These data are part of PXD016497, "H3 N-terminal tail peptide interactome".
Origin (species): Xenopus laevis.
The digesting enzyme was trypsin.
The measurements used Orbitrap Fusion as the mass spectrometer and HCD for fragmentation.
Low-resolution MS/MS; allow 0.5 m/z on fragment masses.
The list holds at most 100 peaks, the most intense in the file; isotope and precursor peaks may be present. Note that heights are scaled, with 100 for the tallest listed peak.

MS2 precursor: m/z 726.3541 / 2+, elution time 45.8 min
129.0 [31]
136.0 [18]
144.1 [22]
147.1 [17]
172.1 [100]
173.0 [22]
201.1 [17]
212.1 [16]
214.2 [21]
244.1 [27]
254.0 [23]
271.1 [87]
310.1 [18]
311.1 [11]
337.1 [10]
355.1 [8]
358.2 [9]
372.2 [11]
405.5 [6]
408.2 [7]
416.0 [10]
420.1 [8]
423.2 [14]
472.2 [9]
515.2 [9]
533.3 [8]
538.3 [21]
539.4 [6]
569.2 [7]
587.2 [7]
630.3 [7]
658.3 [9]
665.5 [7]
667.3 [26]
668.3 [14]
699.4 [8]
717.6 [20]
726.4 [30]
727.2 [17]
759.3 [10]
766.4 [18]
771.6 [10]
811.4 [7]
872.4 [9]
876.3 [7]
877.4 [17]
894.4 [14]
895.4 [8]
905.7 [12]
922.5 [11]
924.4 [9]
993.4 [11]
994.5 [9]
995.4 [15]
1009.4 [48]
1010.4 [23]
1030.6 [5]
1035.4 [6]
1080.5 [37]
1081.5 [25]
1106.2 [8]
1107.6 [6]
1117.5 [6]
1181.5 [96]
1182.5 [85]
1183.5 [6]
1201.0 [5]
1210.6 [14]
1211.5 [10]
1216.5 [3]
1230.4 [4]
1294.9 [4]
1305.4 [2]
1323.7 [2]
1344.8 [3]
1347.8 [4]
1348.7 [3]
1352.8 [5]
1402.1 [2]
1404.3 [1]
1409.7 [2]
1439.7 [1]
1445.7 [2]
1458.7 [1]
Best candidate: NGVTADQVEDLYK (high)
PTMs: none | Formula: C62H98N16O24 | Calculated mass: 1450.6940 Da | Matched intensity: 62% | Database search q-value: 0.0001 | Measured neutral mass: 1450.694 Da | Order not shown by the fragments: N1-G2
Ion assignments:
ion	m/z
y1-H2O	129.0
Imm-Y	136.0
a2	144.1
y1	147.1
b2	172.1
b3-NH3	254.0
b3	271.1
y2	310.1
b4-NH3	355.1
b4	372.2
y3	423.2
y4	538.3
y4 isotope	539.4
a7	658.3
y5	667.3
prec-H2O++	717.6
y6	766.4
y7-H2O	876.3
y7-NH3	877.4
y7	894.4
y7 isotope	895.4
y8	1009.4
y8 isotope	1010.4
y9	1080.5
y9 isotope	1081.5
y10	1181.5
y10 isotope	1182.5